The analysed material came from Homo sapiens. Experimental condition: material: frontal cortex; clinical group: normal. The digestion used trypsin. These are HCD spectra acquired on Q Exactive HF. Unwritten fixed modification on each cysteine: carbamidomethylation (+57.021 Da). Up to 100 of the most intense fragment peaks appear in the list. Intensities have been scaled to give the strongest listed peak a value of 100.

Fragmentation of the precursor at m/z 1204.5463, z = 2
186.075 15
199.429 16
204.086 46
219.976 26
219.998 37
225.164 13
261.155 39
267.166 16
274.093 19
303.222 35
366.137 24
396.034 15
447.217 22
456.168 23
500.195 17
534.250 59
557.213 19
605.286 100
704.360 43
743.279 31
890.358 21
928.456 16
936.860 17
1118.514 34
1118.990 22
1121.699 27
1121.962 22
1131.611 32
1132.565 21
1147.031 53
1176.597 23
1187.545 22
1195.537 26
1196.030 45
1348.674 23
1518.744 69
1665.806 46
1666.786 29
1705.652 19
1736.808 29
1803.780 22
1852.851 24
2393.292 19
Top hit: DGPGETDAFGNSEGKELVASGENK
Confidence: near certain
Also possible: none
Molecular formula: C99H154N28O42; Monoisotopic mass: 2407.0775 Da; Precursor error: +0.2 ppm; Explained intensity: 56%; Bond coverage: 12 of 23; Species: Homo sapiens; Measured neutral mass: 2407.078 Da
Peak identities: 261.155 -> y(2), 447.217 -> y(4), 534.250 -> y(5), 605.286 -> y(6), 704.360 -> y(7), 1131.611 -> y(11), 1518.744 -> y(15), 1665.806 -> y(16), 1118.514 -> y(22)++, 1147.031 -> y(23)++, 456.168 -> b(5), 557.213 -> b(6), 743.279 -> b(8), 890.358 -> b(9), 1803.780 -> b(18), 928.456 -> y(9)-H2O, 1195.537 -> parent-H2O++, 1196.030 -> parent-NH3++, 500.195 -> int. PGETD